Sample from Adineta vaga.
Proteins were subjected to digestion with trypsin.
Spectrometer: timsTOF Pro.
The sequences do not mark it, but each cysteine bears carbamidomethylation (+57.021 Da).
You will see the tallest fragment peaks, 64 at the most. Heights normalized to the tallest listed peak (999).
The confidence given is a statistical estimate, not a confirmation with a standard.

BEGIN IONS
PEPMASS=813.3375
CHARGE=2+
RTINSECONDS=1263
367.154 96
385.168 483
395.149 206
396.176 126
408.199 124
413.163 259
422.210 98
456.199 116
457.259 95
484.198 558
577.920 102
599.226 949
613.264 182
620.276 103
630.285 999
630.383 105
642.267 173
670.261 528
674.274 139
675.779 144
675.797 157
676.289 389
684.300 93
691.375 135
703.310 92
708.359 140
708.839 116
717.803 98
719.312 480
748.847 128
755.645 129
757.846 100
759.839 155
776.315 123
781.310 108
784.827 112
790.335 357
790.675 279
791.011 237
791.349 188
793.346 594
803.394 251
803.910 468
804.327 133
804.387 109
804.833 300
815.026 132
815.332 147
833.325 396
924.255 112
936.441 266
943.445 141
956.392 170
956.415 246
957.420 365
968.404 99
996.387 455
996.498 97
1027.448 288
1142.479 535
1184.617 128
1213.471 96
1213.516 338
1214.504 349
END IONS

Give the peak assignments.
630.285 (y5) | 793.346 (y6 +Y) | 956.415 (y7 +Y) | 1027.448 (y8 +A) | 1142.479 (y9 +D) | 1213.516 (y10 +A) | 675.797 (y11++ +H) | 719.312 (y12++ +S) | 784.827 (y13++ +M) | 413.163 (b4) | 484.198 (b5 +A) | 599.226 (b6 +D) | 670.261 (b7 +A) | 833.325 (b8 +Y) | 996.387 (b9 +Y) | 613.264 (y5-NH3) | 776.315 (y6-NH3) | 395.149 (b4-H2O) | 385.168 (a4) | 642.267 (a7) | 804.327 (prec-H2O++) | 804.833 (prec-NH3++)

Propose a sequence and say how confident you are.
{"GMSHADAYYPNEDR": 0.99}

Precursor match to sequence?
Referenced to the computed m/z of 813.3361, the error is +1.7 ppm.

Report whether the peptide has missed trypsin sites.
There are none.

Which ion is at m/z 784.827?
m/z 784.827: y13++, the last 13 residues (MSHADAYYPNEDR), charge 2+.

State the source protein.
Vitamin K-dependent gamma-carboxylase (EDS130_LOCUS15993, A0A814A0V2, Adineta ricciae), residues 59 to 72; it is shared, with other genes numbering 1.